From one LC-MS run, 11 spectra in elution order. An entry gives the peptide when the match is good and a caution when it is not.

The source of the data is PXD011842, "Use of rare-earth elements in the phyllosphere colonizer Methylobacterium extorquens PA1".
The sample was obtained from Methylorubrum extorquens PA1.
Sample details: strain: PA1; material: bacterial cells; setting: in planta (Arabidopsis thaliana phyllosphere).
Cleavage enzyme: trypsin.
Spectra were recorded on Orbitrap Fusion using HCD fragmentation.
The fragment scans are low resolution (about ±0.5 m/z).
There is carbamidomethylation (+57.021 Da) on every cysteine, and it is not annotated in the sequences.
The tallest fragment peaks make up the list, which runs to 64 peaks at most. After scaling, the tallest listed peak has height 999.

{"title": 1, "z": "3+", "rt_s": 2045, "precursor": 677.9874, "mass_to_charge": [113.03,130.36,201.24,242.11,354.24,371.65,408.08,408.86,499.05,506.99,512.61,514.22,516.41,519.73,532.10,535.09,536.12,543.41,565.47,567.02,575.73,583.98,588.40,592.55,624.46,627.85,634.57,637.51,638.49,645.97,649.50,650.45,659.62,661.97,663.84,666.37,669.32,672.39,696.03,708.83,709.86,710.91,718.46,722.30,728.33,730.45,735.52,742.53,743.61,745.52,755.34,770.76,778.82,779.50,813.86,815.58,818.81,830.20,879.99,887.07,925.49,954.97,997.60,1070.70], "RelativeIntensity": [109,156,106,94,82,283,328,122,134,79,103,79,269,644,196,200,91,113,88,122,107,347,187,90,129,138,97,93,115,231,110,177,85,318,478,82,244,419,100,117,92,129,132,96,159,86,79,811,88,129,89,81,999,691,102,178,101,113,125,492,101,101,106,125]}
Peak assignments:
532.10	y5
742.53	y7 +PI
583.98	y11^2
661.97	y12^2 +R
730.45	y13^2 +H
778.82	y14^2 +P
519.73	y14^3
887.07	y16^2 +TD
588.40	b10^2
645.97	b11^2 +D
514.22	y5-H2O
242.11	b2-H2O
672.39	parent-H2O^3
743.61	y7 13C
Proposed peptide: (carb)-SETDPHRPPDDPITQGAR
Reliability: 0.85

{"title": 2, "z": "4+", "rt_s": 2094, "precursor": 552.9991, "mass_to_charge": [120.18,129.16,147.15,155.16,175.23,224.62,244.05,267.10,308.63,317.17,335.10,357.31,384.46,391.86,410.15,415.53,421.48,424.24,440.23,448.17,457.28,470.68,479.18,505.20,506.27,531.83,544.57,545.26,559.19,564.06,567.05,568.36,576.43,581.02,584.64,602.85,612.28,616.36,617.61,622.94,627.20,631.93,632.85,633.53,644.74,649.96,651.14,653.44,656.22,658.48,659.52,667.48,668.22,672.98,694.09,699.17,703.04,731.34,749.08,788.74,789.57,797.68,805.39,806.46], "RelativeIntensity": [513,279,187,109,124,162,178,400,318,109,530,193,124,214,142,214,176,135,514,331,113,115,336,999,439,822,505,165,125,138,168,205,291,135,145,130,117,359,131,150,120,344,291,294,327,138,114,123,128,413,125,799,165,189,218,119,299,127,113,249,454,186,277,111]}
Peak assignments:
335.10	y2 +CR
448.17	y3 +L
224.62	y3^2
505.20	y4 +G
805.39	y7 +GDQ
410.15	b3 +FFD
631.93	b11^2
667.48	b12^2 +A
703.04	b13^2 +A
788.74	b15^2 +GD
267.10	a2
317.17	y5^2 or y2-H2O
731.34	b14^2 or y6-NH3
120.18	immonium F
506.27	y4 13C
806.46	y7 13C
Proposed peptide: FFDDHKTN(deam)GAQAAGDQGLCR
Reliability: 0.55
Runners-up: FFDDHKTNGAQ(deam)AAGDQGLCR 0.40
The peaks do not settle the modification site.

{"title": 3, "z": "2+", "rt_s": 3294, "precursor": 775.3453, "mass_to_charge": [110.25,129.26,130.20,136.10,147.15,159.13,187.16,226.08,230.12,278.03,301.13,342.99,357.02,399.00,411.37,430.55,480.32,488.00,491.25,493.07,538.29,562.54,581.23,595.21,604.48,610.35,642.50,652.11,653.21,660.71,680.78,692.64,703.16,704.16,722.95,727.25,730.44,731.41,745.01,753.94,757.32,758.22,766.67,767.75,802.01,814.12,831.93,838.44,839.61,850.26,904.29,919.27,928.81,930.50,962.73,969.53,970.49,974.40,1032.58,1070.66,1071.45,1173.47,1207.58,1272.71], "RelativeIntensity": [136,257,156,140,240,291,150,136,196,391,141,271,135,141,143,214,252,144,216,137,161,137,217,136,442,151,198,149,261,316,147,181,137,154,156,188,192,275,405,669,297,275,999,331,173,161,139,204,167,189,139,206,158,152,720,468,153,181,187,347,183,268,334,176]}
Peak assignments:
147.15	y1 +K
278.03	y2 +M
491.25	y5 +GGV
838.44	y8 +SME
969.53	y9 +M
1070.66	y10 +T
1207.58	y11 +H
604.48	y11^2
660.71	y12^2 +L
230.12	b2 +(carb)-GE
342.99	b3 +L
480.32	b4 +H
581.23	b5 +T
930.50	b8 +MSM
1173.47	b11 +EGG
1272.71	b12 +V
766.67	parent-H2O^2
110.25	immonium H
970.49	y9 13C
Proposed peptide: (carb)-GELHTMSMEGGVMK
Reliability: 0.65

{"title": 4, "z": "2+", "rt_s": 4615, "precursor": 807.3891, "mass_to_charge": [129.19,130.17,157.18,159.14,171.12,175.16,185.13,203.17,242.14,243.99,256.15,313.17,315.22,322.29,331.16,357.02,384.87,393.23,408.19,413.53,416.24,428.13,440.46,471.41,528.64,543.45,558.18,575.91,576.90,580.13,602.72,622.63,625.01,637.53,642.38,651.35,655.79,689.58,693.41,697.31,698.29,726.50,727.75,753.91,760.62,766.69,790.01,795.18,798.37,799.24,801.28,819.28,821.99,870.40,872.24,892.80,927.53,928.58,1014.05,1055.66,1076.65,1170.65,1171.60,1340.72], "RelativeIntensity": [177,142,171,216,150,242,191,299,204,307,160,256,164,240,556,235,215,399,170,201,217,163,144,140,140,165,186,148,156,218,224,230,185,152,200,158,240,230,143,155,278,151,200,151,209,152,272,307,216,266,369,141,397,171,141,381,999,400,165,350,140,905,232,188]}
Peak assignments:
322.29	y2 +FR
393.23	y3 +A
726.50	y5 +FW
870.40	y7 +GS
927.53	y8 +G
1055.66	y9 +Q
528.64	y9^2
1170.65	y10 +N(deam)
642.38	y11^2 +I
1340.72	y12 +G
203.17	b2 +TT
331.16	b4 +AG
801.28	b9
157.18	y1-H2O
185.13	b2-H2O
256.15	b3-H2O
313.17	b4-H2O
416.24	a5
175.16	y1 or a2
798.37	parent-H2O^2
159.14	immonium W
928.58	y8 13C
1171.60	y10 13C
Proposed peptide: TTAGIN(deam)QGGSFWAFR
Reliability: 0.90
Runners-up: TTAGINQ(deam)GGSFWAFR 0.10
The peaks do not settle the modification site.

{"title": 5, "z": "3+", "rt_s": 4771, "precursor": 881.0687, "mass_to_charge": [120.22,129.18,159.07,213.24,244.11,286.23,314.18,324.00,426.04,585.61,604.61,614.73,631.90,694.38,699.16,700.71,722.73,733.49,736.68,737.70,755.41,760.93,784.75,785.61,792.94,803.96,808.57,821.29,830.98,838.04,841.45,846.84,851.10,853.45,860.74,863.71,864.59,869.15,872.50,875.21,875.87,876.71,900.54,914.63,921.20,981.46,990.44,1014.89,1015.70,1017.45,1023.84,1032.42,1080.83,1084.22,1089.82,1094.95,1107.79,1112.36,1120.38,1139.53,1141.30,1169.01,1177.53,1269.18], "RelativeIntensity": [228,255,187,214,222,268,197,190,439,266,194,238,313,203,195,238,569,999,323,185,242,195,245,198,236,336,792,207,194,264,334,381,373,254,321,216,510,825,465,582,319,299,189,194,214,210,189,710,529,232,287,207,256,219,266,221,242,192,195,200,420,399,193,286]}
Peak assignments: nothing assigned
Proposed peptide: not identified

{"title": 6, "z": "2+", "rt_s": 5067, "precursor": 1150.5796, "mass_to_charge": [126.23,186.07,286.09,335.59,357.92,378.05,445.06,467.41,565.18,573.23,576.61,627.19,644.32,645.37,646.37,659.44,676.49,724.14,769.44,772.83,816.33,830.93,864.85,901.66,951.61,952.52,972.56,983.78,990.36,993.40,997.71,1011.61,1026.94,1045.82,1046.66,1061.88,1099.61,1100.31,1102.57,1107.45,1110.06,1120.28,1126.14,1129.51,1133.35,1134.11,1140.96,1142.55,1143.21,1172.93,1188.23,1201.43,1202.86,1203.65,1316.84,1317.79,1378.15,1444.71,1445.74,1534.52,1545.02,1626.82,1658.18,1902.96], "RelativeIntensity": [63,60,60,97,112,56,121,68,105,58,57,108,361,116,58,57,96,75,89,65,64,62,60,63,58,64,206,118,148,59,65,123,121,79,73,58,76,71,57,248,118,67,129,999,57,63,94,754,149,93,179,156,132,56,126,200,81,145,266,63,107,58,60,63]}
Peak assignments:
769.44	y7
1201.43	y11
1316.84	y12 +D
1444.71	y13 +K
357.92	b3 +(carb)-GQE
445.06	b4 +S
573.23	b5 +Q
644.32	b6 +A
1099.61	b10
627.19	b6-NH3
1142.55	parent-NH3^2
645.37	b6 13C
Proposed peptide: (carb)-GQESQALVKDGVLYVTGSYSR
Reliability: 0.65

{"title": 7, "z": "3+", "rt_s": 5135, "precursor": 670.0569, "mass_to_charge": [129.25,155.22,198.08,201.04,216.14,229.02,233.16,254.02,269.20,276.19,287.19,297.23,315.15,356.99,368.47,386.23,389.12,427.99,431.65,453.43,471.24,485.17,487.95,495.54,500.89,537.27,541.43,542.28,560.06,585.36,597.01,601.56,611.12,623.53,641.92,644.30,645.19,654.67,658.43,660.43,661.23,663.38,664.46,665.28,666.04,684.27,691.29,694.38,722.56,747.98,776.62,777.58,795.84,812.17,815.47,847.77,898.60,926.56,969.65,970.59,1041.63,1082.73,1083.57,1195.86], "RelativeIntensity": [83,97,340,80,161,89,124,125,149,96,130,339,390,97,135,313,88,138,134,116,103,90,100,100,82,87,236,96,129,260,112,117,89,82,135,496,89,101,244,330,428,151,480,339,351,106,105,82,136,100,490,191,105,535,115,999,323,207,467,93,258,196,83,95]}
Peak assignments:
276.19	y2 +TR
585.36	y5 +PVI
898.60	y8 +GQK
969.65	y9 +A
1082.73	y10 +I
1195.86	y11 +L
747.98	y14^2 +DLA
776.62	y15^2 +G
812.17	y16^2 +A
847.77	y17^2 +A
216.14	b2 +(carb)-AT
315.15	b3 +V
386.23	b4 +A
926.56	b10
198.08	b2-H2O
297.23	b3-H2O
287.19	a3
664.46	parent-H2O^3
970.59	y9 13C
1083.57	y10 13C
Proposed peptide: (carb)-ATVAAGDLALIAGQKPVITR
Reliability: 0.85

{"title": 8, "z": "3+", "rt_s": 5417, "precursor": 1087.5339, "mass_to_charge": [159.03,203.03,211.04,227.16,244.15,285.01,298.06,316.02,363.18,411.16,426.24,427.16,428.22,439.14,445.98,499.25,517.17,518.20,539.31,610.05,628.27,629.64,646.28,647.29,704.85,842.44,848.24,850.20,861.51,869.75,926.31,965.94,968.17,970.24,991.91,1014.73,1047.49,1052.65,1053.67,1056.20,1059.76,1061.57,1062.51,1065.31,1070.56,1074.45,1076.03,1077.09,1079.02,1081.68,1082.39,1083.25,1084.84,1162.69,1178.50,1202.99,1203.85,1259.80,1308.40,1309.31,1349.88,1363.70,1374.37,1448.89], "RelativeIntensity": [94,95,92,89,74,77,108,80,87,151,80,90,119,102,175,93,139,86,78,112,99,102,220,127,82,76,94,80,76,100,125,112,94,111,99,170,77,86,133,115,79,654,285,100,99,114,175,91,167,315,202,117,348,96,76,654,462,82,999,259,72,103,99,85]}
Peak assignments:
244.15	y4^2
842.44	y7 +QVK
1448.89	y13
1061.57	y20^2
1202.99	y22^2 +PW
1259.80	y23^2 +L
1308.40	y24^2 +P
203.03	b2 +SD
445.98	b4 +QD
517.17	b5 +A
646.28	b6 +E
1084.84	b21^2
1074.45	y9-H2O
861.51	y16-H2O^2
1363.70	y25-H2O^2
428.22	b4-H2O
499.25	b5-H2O
628.27	b6-H2O
1076.03	b21-H2O^2
1052.65	y20-H2O^2 or y29-H2O^3
1081.68	parent-H2O^3
159.03	immonium W
Proposed peptide: SDQDAEPLPWPATIGSFGN(deam)IAYSQVKNPEK
Reliability: 0.80

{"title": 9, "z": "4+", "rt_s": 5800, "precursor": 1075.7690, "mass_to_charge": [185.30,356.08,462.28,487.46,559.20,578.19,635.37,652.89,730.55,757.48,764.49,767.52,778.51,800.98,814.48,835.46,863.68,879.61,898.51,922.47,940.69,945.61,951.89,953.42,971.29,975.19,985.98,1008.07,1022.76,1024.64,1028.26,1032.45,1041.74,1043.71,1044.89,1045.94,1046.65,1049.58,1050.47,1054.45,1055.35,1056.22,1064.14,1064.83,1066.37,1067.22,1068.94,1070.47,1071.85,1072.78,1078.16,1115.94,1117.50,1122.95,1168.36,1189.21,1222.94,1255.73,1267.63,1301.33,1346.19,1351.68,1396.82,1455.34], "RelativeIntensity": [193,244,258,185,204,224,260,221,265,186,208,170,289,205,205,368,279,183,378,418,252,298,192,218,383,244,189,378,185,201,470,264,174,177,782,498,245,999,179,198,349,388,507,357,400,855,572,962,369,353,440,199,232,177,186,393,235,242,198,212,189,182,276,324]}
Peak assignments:
462.28	y3 +WEK
835.46	y6 +DEE
922.47	y7 +S
487.46	b9^2
757.48	b14^2
863.68	b16^2 +LV
1117.50	b21^2
1455.34	b27^2
185.30	a2
1267.63	b12-H2O or b24^2
Proposed peptide: IVDQAVEAFGRVDILVNNAAHQATFNDPEEISDEEWEK at M+1
Reliability: 0.55

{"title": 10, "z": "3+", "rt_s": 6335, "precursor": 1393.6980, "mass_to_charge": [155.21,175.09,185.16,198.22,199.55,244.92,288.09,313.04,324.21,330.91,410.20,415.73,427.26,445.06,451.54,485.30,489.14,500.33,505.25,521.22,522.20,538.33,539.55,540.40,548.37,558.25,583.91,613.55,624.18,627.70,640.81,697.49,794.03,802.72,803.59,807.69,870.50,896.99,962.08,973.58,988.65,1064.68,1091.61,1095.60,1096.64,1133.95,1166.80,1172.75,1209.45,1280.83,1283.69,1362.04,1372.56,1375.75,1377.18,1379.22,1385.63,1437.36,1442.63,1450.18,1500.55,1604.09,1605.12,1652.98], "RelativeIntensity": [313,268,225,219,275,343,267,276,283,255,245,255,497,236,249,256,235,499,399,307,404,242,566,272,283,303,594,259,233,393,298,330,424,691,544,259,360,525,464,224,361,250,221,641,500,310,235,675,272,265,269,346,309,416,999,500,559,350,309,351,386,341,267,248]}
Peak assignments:
175.09	y1 +R
500.33	y4 +GMH
613.55	y5 +L
870.50	y8 +SGI
1095.60	y10 +PQ
548.37	y10^2
1166.80	y11 +A
583.91	y11^2
1280.83	y12 +N
1604.09	y15 +PIL
802.72	y15^2
962.08	y18^2 +MST
1500.55	y29^2
1652.98	y32^2 +GTF
558.25	b5
640.81	y12^2 or b12^2
697.49	y13^2 or b13^2
1375.75	b13-H2O or y13-H2O
1450.18	y28^2 or b28^2
1096.64	y10 13C
1605.12	y15 13C
Proposed peptide: LSIDEMQGGTFTITNGGIYGSLMSTPILNAPQSGILGMHR at M+1
Reliability: 0.80
Runners-up: LSIDEMQGGTFTITNGGIYGSLMSTPILN(deam)APQSGILGMHR 0.05
Deamidation and a 13C precursor both add about 1 Da.

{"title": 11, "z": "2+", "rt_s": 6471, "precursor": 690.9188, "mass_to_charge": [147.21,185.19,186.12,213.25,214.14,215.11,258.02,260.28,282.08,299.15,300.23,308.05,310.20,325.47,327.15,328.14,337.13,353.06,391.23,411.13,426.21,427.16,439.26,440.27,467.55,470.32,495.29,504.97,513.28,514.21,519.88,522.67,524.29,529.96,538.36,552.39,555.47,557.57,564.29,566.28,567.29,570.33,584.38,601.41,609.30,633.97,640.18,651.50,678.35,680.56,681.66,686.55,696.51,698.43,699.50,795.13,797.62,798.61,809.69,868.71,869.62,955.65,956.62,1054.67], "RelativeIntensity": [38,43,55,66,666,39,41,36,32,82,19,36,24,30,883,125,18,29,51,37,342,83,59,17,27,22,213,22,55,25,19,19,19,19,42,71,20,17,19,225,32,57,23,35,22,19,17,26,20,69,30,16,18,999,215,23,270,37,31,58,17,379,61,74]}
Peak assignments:
147.21	y1 +K
260.28	y2 +L
391.23	y3 +M
601.41	y5 +PL
698.43	y6 +P
797.62	y7 +V
955.65	y9 +SA
1054.67	y10 +V
214.14	b2 +(carb)-AV
327.15	b3 +L
426.21	b4 +V
513.28	b5 +S
310.20	b3-NH3
495.29	b5-H2O
566.28	b6-H2O
186.12	a2
299.15	a3
427.16	b4 13C
514.21	b5 13C
567.29	b6-H2O 13C
699.50	y6 13C
798.61	y7 13C
956.62	y9 13C
Proposed peptide: (carb)-AVLVSAVPPLMLK
Reliability: 0.90